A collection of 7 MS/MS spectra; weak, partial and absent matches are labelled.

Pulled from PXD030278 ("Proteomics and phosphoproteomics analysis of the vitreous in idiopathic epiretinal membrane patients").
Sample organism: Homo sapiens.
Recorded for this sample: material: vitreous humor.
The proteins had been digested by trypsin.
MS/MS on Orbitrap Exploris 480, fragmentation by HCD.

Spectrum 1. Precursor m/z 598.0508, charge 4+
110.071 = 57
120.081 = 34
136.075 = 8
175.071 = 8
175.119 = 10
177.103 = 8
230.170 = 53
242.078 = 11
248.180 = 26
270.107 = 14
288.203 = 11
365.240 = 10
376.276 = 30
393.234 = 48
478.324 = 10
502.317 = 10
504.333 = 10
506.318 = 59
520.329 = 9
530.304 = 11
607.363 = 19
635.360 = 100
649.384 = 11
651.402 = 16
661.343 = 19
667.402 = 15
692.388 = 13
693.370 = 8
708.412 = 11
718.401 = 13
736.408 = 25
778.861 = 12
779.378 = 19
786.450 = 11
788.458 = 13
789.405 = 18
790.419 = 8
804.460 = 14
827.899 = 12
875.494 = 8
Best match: (+229.16)-YLETPGDENEHAH(+15.99)FQK(+229.16), 0.45; else (+229.16)-YLETP(+15.99)GDENEHAHFQK(+229.16), 0.20
Too few site-determining ions to place the modification firmly.
Peak labels (best match):
376.276: y1
504.333: y2
651.402: y3
804.460: y4
875.494: y5
778.861: y11^2
393.234: b1
506.318: b2
635.360: b3
736.408: b4
786.450: y4-H2O
718.401: b4-H2O
365.240: a1
478.324: a2
607.363: a3
708.412: a4
270.107: internal PGD
110.071: imm(H)
120.081: imm(F)
136.075: imm(Y)
230.170: intact tag

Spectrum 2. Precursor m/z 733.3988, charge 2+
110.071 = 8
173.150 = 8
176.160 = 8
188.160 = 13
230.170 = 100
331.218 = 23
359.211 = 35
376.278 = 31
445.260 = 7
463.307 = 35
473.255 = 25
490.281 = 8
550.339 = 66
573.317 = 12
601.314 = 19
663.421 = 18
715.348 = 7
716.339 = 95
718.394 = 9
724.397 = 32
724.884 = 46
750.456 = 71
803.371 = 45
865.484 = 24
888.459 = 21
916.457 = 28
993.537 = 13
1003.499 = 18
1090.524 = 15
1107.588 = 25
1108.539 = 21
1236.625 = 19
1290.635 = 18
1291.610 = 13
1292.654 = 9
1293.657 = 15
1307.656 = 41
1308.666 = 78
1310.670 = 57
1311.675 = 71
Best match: (+229.16)-ENQDSISSK(+229.16), 0.99
Mods: a TMT 6/10/11-plex tag on the N-terminus and a TMT 6/10/11-plex tag on K9
Backbone bonds with an ion: 8 of 8
Cleavage: one end was not made by the enzyme
Peak labels:
376.278: y1
463.307: y2
550.339: y3
663.421: y4
750.456: y5
865.484: y6
993.537: y7
1107.588: y8
359.211: b1
473.255: b2
601.314: b3
716.339: b4
803.371: b5
916.457: b6
1003.499: b7
1090.524: b8
331.218: a1
445.260: a2
573.317: a3
888.459: a6
724.397: p-H2O^2
724.884: p-NH3^2
230.170: intact tag

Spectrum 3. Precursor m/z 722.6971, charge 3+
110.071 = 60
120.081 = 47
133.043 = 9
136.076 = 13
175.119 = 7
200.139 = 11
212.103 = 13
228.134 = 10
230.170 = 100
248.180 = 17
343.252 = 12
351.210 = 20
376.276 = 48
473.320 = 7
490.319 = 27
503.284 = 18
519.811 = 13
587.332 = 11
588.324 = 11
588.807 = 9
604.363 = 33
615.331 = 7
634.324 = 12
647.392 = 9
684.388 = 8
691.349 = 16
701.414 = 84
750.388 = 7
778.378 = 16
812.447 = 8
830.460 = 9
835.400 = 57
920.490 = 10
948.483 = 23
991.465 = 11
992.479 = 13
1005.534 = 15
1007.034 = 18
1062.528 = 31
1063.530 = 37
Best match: (+229.16)-LC(+57.02)MGSGLN(+0.98)LC(+57.02)EPNNK(+229.16), 0.40; else (+229.16)-LC(+57.02)MGSGLNLC(+57.02)EPNNK(+229.16) isolated at M+1, 0.15
Deamidation and a 13C precursor both add about 1 Da.
Peak labels (best match):
376.276: y1
490.319: y2
604.363: y3
701.414: y4
351.210: y4^2
830.460: y5
343.252: b1
503.284: b2
634.324: b3
691.349: b4
778.378: b5
835.400: b6
948.483: b7
587.332: y3-NH3
684.388: y4-NH3
812.447: y5-H2O
750.388: a5
920.490: a7
212.103: internal PN
133.043: imm(C(cam))
230.170: intact tag

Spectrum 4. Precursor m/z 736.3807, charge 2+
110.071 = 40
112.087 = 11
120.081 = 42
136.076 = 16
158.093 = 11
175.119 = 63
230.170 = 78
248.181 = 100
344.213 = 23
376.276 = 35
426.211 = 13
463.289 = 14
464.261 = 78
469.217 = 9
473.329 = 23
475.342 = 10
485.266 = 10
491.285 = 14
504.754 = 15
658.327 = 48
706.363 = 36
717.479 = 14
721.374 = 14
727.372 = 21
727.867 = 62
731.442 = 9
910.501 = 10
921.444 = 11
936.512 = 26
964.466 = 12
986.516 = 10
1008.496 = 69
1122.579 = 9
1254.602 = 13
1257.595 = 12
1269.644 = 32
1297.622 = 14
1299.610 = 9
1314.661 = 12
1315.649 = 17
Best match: (+229.16)-NFPSPVDAAFR with a sodium ion in place of a proton (+21.982 Da); the site is not settled, 0.40
Peak labels:
175.119: y1
464.261: y4
344.213: b1
491.285: b2
1008.496: b7
158.093: y1-NH3
463.289: a2
727.372: p-H2O^2
727.867: p-NH3^2
112.087: imm(R-NH3)
120.081: imm(F)
230.170: intact tag

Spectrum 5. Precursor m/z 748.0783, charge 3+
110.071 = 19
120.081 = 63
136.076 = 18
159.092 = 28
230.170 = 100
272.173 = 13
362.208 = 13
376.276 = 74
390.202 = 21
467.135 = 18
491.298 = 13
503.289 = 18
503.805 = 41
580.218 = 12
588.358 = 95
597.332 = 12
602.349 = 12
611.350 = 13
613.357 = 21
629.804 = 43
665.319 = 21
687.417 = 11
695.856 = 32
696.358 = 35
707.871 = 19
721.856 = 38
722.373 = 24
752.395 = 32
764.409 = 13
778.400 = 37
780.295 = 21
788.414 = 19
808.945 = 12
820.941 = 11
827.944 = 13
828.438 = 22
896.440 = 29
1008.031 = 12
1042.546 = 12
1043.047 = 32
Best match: (+229.16)-C(+57.02)LVGEFVSDALLVPDK(+229.16) with a sodium ion in place of a proton (+21.982 Da); the site is not settled, 0.90
Peak labels:
376.276: y1
491.298: y2
588.358: y3
687.417: y4
820.941: y13^2
390.202: b1
503.289: b2
602.349: b3
788.414: b5
362.208: a1
120.081: imm(F)
230.170: intact tag

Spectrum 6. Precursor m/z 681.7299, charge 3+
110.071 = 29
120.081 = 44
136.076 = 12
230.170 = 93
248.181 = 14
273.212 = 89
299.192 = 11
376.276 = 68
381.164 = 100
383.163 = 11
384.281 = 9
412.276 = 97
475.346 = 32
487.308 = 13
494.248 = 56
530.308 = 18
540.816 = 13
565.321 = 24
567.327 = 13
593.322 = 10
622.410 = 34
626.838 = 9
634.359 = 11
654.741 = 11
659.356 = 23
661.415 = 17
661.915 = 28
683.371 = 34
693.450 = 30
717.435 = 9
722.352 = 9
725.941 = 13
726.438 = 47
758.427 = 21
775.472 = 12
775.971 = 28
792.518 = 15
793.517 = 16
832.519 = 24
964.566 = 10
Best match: (+229.16)-C(+47.98)LVEK(+229.16)GDVAFVK(+229.16), 0.90
Mods: a TMT 6/10/11-plex tag on the N-terminus, trioxidation on C1, a TMT 6/10/11-plex tag on K5 and a TMT 6/10/11-plex tag on K12
Backbone bonds with an ion: 10 of 11
Peak labels:
376.276: y1
475.346: y2
622.410: y3
693.450: y4
792.518: y5
964.566: y7
661.415: y8^2
725.941: y9^2
775.472: y10^2
381.164: b1
494.248: b2
593.322: b3
565.321: a3
487.308: internal EK(+229.16)
659.356: internal EK(+229.16)GD
120.081: imm(F)
230.170: intact tag

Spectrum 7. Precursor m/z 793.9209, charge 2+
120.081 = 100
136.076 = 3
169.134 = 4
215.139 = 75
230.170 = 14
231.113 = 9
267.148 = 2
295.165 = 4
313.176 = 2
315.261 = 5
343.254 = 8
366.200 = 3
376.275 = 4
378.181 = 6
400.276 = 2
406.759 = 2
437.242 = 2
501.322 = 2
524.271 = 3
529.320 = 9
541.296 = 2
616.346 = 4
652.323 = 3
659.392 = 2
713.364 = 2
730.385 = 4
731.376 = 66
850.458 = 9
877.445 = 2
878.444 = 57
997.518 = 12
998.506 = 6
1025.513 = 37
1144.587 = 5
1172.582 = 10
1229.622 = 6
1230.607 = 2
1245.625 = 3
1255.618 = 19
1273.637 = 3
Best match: (+229.16)-IGESDFFFTVPV, 0.99
Mods: a TMT 6/10/11-plex tag on the N-terminus
Backbone bonds with an ion: 10 of 11
Cleavage: one end was not made by the enzyme
Peak labels:
215.139: y2
343.254: b1
400.276: b2
529.320: b3
616.346: b4
731.376: b5
878.444: b6
1025.513: b7
1172.582: b8
1273.637: b9
713.364: b5-H2O
1255.618: b9-H2O
315.261: a1
501.322: a3
997.518: a7
1144.587: a8
120.081: imm(F)
230.170: intact tag